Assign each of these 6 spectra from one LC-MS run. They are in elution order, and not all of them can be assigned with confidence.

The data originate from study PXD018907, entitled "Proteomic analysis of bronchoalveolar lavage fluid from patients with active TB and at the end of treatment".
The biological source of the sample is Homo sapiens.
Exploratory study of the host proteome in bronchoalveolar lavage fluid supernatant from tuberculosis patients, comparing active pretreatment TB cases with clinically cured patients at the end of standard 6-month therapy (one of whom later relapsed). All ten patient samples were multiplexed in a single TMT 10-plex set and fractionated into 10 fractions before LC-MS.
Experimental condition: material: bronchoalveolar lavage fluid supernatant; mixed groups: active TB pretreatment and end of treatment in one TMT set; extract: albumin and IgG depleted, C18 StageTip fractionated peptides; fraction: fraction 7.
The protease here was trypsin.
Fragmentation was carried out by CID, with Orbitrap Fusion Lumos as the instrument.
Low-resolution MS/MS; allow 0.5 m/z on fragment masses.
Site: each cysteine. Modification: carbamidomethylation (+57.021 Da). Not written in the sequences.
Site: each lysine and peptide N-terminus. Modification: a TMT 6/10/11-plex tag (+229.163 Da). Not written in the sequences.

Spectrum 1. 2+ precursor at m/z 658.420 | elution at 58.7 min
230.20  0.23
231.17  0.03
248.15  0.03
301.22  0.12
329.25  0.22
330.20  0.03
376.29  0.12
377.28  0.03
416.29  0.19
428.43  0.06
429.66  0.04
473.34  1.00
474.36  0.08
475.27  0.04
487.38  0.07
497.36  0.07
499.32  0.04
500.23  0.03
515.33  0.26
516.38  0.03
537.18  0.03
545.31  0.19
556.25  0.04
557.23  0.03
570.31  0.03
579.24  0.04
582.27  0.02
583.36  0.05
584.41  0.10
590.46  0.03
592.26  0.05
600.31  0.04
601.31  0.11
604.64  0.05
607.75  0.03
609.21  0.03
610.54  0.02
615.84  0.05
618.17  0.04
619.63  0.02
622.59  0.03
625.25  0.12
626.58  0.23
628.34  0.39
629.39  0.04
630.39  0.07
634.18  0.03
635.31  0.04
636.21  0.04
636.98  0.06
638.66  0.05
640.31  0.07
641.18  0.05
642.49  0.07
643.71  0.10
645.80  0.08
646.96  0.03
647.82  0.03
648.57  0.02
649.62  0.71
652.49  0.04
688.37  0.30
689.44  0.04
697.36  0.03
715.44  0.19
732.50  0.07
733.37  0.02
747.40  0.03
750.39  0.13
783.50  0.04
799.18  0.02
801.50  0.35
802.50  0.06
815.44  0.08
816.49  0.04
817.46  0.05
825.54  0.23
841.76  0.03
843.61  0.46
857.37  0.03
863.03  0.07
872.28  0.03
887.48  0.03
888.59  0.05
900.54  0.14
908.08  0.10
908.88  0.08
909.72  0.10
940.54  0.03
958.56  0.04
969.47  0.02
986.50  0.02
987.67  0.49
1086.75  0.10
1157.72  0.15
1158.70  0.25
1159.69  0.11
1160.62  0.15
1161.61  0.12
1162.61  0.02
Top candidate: VVSLSQPK
Estimated confidence: firm
Competing matches: none close
Ions assigned:
mz,ion
301.22,a1
329.25,b1
376.29,y1
377.28,y1 M+1
428.43,b2
473.34,y2
474.36,y2 M+1
487.38,a3
497.36,b3-H2O
515.33,b3
516.38,b3 M+1
583.36,y3-H2O
584.41,y3-NH3
601.31,y3
628.34,b4
629.39,b4 M+1
649.62,precursor-H2O^2
688.37,y4
689.44,y4 M+1
697.36,b5-H2O
715.44,b5
783.50,y5-H2O
801.50,y5
802.50,y5 M+1
825.54,b6-H2O
843.61,b6
888.59,y6
940.54,b7
987.67,y7

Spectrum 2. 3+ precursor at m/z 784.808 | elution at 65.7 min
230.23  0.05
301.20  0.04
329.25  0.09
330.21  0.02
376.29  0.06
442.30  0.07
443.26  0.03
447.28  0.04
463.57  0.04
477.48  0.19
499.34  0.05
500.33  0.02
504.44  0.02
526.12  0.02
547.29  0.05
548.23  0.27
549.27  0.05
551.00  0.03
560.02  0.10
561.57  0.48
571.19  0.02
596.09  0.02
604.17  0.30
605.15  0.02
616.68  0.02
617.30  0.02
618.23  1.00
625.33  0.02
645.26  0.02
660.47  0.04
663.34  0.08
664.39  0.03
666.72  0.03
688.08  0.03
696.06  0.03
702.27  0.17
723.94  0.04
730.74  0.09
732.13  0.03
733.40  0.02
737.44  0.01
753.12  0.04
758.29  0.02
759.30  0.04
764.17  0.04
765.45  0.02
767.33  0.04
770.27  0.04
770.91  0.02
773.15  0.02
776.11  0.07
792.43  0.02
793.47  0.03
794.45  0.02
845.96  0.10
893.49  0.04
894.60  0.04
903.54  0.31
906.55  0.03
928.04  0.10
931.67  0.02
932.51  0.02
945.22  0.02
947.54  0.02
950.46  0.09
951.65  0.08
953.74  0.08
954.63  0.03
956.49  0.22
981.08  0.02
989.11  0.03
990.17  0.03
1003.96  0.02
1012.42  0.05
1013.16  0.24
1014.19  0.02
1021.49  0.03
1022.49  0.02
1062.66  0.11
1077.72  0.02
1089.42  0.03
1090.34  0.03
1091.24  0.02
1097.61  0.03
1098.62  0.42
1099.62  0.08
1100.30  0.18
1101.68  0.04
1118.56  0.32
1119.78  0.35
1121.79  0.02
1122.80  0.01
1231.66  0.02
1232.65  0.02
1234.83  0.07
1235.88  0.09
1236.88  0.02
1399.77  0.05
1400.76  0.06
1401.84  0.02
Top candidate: VLGPKPALPAGTEDTAK
Estimated confidence: firm
Competing matches: none close
Ions assigned:
mz,ion
301.20,a1
329.25,b1
376.29,y1
442.30,b2
443.26,b2 M+1
447.28,y2
477.48,b5^2
499.34,b3
500.33,b3 M+1
548.23,y3
549.27,y3 M+1
560.02,y9^2
561.57,b7^2
618.23,b8^2
663.34,y4
664.39,y4 M+1
702.27,b10^2
730.74,b11^2
792.43,y5
845.96,b13^2
893.49,y6
950.46,y7
956.49,y15^2
989.11,b16^2
1021.49,y8
1022.49,y8 M+1
1118.56,y9
1231.66,y10
1232.65,y10 M+1
1234.83,b8
1399.77,y12

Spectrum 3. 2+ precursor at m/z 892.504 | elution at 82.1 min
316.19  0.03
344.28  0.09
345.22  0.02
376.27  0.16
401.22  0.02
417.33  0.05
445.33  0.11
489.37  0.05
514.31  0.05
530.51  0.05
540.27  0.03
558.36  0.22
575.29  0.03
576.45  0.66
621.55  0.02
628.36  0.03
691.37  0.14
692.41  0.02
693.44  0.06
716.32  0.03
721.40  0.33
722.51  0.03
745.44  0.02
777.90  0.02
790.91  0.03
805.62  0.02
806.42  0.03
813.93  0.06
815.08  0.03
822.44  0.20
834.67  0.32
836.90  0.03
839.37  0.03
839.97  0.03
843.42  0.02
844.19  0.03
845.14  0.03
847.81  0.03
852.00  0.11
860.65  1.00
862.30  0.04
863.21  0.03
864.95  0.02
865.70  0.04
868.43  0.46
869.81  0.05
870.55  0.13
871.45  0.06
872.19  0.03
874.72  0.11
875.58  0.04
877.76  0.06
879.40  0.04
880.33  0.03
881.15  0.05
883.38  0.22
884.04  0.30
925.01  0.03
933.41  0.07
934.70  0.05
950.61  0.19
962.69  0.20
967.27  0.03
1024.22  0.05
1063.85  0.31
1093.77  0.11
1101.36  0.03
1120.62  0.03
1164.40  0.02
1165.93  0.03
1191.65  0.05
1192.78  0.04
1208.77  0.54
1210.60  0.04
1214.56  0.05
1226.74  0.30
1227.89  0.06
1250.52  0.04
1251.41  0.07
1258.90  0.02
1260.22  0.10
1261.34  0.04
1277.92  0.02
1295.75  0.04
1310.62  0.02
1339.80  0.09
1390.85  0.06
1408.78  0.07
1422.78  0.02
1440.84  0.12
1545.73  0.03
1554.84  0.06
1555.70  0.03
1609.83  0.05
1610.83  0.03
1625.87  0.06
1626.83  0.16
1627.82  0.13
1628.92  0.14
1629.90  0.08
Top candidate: NTLYLQMN[Deamidated]SLK
Estimated confidence: firm
Competing matches: none close
Ions assigned:
mz,ion
316.19,a1
344.28,b1
376.27,y1
417.33,a2
445.33,b2
489.37,y2
530.51,a3
540.27,b3-H2O
558.36,b3
576.45,y3
691.37,y4
692.41,y4 M+1
693.44,a4
721.40,b4
722.51,b4 M+1
822.44,y5
834.67,b5
883.38,precursor-H2O^2
950.61,y6
962.69,b6
1063.85,y7
1093.77,b7
1191.65,b8-NH3
1192.78,b8-NH3 M+1
1208.77,b8
1226.74,y8
1227.89,y8 M+1
1295.75,b9
1339.80,y9
1390.85,b10-H2O
1408.78,b10
1422.78,y10-H2O
1440.84,y10

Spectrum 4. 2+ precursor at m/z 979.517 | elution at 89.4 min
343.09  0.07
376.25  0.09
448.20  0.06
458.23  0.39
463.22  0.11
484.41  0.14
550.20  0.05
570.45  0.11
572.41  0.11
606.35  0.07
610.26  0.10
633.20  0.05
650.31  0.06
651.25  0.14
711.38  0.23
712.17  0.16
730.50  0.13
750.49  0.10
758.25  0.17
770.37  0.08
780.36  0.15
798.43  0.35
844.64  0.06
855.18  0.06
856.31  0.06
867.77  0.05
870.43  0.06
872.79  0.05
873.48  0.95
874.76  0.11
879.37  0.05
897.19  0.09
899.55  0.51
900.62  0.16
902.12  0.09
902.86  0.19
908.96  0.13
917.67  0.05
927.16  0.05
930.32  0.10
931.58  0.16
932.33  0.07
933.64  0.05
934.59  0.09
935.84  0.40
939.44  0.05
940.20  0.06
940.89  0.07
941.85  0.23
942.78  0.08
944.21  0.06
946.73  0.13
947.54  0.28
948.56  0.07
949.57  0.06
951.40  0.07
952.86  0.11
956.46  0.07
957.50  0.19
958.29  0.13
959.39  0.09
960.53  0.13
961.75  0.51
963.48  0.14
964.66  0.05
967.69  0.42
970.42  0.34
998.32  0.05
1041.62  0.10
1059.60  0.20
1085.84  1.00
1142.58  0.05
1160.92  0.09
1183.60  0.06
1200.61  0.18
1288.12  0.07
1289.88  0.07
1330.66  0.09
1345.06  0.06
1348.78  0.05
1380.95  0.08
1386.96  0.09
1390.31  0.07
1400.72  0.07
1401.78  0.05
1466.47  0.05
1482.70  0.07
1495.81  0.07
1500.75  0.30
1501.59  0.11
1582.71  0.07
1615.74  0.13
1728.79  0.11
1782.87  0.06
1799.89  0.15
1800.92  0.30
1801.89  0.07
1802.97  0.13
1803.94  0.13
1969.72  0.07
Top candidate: LDNWDSVTSTFSK
Estimated confidence: firm
Competing matches: none close
Ions assigned:
mz,ion
376.25,y1
458.23,b2
463.22,y2
572.41,b3
610.26,y3
711.38,y4
758.25,b4
780.36,y5-H2O
798.43,y5
856.31,b5-NH3
873.48,b5
899.55,y6
900.62,y6 M+1
960.53,b6
970.42,precursor-H2O^2
1059.60,b7
1085.84,y8
1142.58,b8-H2O
1183.60,y9-NH3
1200.61,y9
1330.66,b10-H2O
1348.78,b10
1482.70,y11-H2O
1495.81,b11
1500.75,y11
1501.59,y11 M+1
1582.71,b12
1615.74,y12

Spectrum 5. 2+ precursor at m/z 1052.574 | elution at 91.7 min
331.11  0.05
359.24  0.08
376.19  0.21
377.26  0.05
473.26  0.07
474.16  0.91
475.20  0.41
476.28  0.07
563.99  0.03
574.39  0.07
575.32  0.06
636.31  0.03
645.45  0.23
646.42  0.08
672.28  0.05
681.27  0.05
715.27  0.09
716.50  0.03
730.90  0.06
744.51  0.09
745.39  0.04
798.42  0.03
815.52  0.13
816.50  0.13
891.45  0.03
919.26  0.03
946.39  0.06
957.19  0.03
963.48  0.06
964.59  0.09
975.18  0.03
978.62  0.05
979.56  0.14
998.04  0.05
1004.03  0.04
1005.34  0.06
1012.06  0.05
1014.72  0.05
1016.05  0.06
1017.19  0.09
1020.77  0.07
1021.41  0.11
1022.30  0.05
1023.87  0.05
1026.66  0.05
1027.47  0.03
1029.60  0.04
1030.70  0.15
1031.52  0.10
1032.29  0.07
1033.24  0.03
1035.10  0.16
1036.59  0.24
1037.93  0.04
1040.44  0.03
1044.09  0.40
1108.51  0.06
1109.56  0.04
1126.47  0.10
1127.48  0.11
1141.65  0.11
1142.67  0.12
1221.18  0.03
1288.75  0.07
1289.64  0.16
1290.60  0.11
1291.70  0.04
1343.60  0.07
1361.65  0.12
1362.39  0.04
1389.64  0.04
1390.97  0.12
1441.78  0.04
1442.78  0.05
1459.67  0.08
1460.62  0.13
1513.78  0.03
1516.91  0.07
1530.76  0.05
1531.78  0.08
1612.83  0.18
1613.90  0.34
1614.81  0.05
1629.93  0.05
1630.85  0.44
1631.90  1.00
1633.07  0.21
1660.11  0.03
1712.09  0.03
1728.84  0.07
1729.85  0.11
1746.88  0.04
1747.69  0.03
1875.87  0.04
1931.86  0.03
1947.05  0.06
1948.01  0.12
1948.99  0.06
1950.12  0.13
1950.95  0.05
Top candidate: EDP[Oxidation]QTFYYAVAVVK
Estimated confidence: fair
Competing matches: none close
Ions assigned:
mz,ion
331.11,a1
359.24,b1 or y1-NH3
376.19,y1
377.26,y1 M+1
474.16,b2
574.39,y3
645.45,y4
646.42,y4 M+1
715.27,b4
744.51,y5
745.39,y5 M+1
815.52,y6
946.39,b6-NH3
963.48,b6
978.62,y7
1108.51,b7-H2O
1126.47,b7
1141.65,y8
1288.75,y9
1289.64,b8
1290.60,b8 M+1
1343.60,b9-NH3
1441.78,b10-H2O
1442.78,b10-NH3
1459.67,b10
1513.78,b11-NH3
1530.76,b11
1612.83,y12-H2O or b12-NH3
1613.90,y12-NH3
1614.81,y12-NH3 M+1
1630.85,y12

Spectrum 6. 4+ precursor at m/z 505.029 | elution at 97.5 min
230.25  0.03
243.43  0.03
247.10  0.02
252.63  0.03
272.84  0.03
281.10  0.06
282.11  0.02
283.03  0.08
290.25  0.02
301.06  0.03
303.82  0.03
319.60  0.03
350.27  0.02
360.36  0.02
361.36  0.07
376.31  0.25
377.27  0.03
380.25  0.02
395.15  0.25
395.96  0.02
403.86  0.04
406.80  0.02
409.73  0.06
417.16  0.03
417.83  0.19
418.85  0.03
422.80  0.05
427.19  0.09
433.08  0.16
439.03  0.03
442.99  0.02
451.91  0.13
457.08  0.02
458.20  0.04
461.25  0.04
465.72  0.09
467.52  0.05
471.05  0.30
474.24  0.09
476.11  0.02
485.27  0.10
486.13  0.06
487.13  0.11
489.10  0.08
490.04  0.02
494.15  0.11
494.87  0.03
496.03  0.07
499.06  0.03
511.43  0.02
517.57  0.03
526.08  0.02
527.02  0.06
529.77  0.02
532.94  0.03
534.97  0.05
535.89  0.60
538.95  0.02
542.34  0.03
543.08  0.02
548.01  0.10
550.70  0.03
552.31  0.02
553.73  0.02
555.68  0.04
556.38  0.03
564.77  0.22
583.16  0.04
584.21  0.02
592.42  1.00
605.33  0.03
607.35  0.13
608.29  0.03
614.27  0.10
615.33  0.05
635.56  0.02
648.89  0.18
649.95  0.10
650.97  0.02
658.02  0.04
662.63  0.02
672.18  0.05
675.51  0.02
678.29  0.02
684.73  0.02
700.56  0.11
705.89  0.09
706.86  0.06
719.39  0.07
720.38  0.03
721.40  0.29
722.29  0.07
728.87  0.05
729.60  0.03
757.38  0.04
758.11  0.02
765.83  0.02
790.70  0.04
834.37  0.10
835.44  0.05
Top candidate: YTLNILEEIGGGQK and an aluminium ion in place of three protons (+23.958 Da), position not fixed by the fragments
Estimated confidence: good
Competing matches: none close
Ions assigned:
mz,ion
376.31,y1
377.27,y1 M+1
417.83,b5^2
474.24,b6^2
494.15,b2
535.89,y8^2
592.42,y9^2
607.35,b3
608.29,b3 M+1
648.89,y10^2
700.56,b10^2
705.89,y11^2
721.40,b4
722.29,b4 M+1
834.37,b5
835.44,b5 M+1